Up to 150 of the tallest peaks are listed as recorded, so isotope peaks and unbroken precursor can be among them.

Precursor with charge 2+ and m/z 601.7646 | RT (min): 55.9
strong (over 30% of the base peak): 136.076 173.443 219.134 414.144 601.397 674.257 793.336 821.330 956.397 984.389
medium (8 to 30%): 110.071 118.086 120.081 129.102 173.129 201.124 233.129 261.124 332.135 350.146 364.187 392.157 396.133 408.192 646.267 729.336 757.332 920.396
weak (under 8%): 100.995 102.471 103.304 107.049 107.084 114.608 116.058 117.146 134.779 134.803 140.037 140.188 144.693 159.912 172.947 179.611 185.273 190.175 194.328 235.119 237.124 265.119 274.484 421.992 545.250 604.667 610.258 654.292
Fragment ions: y1+ at 118.09, y2+ at 219.13, b3+ at 414.14, b5+ at 674.26, b6+ at 821.33, b7+ at 984.39, y2-H2O+ at 201.12, y3-H2O+ at 364.19, b3-CH4SO+ at 350.15, b3-H2O+ at 396.13, b5-CH4SO+ at 610.26, b6-CH4SO+ at 757.33, b7-CH4SO+ at 920.40, a5+ at 646.27, a6+ at 793.34, a7+ at 956.40, internal-PY-CO at 233.13, internal-HP at 235.12, internal-YT-CO at 237.12, internal-PY at 261.12, internal-YT at 265.12, internal-PYF at 408.19, internal-HPYF at 545.25, imm(H) at 110.07, imm(F) at 120.08, imm(Y) at 136.08
Candidate: M[Oxidation]EHPYFYTV (confidence 0.99)
Calculated monoisotopic mass: 1201.5114 Da; Precursor error: +2.7 ppm; Bond coverage: 5 of 8; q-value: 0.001; Measured neutral mass: 1201.515 Da; Order not fixed by the main ion series: M1-H3, P4-Y5

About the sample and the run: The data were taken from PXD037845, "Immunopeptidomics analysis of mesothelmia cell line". The origin of the sample is Homo sapiens. The peptides were analyzed without enzymatic digestion. Which instrument? Orbitrap Fusion.